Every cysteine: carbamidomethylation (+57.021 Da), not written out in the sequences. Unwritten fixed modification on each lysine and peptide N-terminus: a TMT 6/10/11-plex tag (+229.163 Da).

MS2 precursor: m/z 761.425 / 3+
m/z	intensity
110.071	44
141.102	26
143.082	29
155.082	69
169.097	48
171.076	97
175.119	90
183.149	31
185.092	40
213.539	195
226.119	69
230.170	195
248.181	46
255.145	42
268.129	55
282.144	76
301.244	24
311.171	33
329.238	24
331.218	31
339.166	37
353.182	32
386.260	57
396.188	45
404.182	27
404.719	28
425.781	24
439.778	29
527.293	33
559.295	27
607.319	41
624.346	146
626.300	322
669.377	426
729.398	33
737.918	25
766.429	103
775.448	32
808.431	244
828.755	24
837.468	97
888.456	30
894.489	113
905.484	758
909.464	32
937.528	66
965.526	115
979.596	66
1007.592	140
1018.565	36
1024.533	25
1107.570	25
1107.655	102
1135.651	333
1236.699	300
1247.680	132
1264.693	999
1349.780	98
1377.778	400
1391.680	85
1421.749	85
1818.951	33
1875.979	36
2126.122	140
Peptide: KYQEQELPPSPPSAPR
Match probability: 0.99
Chemical formula: C97[13C]8H166N24[15N]2O30
Intensity explained: 61%
Cleavages seen: 9 of 15
From protein: Ras-related protein R-Ras (RRAS, P10301)
Residues: 192-207
Organism: Homo sapiens
Measured neutral mass: 2281.253 Da
What each peak is:
b6 1264.693
y9 905.484
b7 1377.778
b5 1135.651
a6 1236.699
y8 808.431
whole tag 230.170
y6 624.346
b4 1007.592
a5 1107.655
a7 1349.780
y1 175.119
internal-PPS 282.144
a4 979.596
internal-AP 169.097
y2-NH3 255.145
y6-NH3 607.319
internal-PS 185.092
y10 1018.565
y5 527.293
b8-NH3²⁺ 729.398
internal-PPSA 353.182
y9-NH3 888.456
b3²⁺ 439.778
y8²⁺ 404.719
internal-AP-CO 141.102
b8²⁺ 737.918

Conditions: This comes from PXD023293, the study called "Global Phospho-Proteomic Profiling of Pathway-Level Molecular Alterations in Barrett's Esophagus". The sample was sourced from Homo sapiens. The sample: material: esophageal biopsy; multiplexed: Barrett's esophagus, paired adjacent normal and non-Barrett's control biopsies. Digest: trypsin. The mass spectrometer used for acquisition was Q Exactive HF-X. Note that fragments of known charge are reported as if singly charged.